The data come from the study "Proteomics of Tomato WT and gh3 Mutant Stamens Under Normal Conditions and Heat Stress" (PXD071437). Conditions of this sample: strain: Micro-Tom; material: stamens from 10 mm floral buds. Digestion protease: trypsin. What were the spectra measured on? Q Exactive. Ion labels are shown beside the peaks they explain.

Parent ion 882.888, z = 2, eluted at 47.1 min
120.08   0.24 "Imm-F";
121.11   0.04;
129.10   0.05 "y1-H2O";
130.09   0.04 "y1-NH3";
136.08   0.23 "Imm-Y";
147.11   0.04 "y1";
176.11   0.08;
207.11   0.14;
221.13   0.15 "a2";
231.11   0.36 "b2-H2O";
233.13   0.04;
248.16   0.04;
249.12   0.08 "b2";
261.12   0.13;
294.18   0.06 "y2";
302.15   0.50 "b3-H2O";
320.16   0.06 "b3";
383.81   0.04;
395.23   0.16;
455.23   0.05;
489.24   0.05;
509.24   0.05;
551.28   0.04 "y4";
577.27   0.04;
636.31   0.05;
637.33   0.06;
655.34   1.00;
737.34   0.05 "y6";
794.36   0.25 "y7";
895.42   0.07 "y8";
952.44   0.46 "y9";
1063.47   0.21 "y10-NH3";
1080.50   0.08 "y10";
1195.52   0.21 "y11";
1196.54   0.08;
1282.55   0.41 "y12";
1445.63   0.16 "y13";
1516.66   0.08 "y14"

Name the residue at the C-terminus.
Lysine, i.e. K.

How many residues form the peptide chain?
16 amino acid residues.

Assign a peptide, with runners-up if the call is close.
FTAYSDQGTGGEQEFK - near certain

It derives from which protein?
Polygalacturonase non-catalytic subunit AroGP2 (GP2, P93217), residues 208 to 223.